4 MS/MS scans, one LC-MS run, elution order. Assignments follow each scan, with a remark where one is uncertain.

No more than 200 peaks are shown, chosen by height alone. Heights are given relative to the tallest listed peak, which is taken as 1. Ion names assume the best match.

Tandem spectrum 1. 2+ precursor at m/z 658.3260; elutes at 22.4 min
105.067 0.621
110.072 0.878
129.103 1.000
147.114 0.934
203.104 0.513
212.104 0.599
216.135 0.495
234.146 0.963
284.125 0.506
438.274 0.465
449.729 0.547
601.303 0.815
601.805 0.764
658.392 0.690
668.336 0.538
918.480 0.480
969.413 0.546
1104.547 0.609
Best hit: no confident match

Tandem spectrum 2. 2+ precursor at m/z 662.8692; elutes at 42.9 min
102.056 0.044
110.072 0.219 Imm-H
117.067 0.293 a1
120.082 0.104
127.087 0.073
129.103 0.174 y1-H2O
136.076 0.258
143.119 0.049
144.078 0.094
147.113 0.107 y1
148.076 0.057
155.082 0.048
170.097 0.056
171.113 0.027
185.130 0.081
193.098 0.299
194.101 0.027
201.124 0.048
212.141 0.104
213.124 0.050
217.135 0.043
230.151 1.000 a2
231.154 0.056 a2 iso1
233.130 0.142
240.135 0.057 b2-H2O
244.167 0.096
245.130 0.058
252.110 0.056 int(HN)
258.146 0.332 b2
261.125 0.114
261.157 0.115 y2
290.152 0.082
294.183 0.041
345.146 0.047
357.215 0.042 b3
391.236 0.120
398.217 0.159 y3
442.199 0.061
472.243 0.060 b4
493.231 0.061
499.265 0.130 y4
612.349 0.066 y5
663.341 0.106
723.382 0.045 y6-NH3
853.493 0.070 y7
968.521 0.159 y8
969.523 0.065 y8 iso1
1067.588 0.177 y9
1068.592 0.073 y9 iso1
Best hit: [Carbamidomethyl]-SLVDLQLTHNK, probability 70%; else another sequence or form, probability 30%

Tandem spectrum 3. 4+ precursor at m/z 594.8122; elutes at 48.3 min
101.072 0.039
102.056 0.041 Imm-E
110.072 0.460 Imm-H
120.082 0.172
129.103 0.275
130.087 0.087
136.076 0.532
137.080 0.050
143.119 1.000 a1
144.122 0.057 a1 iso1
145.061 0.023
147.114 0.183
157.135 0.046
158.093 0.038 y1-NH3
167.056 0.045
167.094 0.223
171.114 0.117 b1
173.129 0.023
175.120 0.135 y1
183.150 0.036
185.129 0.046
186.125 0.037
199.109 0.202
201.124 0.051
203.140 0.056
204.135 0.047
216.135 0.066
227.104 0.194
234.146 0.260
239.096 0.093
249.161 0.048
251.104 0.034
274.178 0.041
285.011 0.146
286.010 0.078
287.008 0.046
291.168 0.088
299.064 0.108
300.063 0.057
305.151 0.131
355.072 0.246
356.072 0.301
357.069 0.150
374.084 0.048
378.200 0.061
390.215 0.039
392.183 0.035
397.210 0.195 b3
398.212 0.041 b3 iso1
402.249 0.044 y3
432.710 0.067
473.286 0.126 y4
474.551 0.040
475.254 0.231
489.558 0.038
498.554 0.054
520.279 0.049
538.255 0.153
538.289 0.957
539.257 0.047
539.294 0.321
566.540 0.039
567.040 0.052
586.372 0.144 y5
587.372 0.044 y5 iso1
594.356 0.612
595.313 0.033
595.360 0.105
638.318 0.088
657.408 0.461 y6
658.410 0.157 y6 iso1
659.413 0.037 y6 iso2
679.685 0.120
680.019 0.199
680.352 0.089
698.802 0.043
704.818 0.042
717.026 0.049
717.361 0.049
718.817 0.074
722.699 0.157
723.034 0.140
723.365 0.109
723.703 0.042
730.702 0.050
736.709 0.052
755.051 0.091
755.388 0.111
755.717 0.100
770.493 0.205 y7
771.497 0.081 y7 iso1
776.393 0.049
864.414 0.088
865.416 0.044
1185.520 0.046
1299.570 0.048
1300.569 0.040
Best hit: [Carbamidomethyl]-LPESERLPC[Carbamidomethyl]SENHLALALNR, probability 35%; else another sequence or form, probability 65%

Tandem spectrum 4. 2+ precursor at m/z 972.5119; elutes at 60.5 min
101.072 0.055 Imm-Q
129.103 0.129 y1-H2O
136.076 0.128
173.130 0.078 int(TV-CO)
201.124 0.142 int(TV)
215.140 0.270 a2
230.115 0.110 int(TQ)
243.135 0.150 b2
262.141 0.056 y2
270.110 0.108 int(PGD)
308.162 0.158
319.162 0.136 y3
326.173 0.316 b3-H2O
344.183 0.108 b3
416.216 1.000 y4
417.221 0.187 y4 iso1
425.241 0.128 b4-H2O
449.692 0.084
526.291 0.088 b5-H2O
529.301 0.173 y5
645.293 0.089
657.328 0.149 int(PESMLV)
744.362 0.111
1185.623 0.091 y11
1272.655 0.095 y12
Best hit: EITVTQSPESMLVIPGDK, probability 90%
Backbone bonds with an ion: 8 of 17
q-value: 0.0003
From protein: Immunoglobulin kappa variable 5-2 (IGKV5-2, F6ZEV1)
Position in protein: 34-51
Taxon: Equus caballus
Stretches of unproven order: E1-I2, V4-Q6, P8-V13, D17-K18

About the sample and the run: Species of origin: Equus caballus. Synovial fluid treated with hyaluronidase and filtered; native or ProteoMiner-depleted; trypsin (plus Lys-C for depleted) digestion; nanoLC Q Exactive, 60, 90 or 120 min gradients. Experimental condition: material: synovial fluid; extract: ProteoMiner depleted. The digest was prepared with trypsin. The measurements were made on Q Exactive.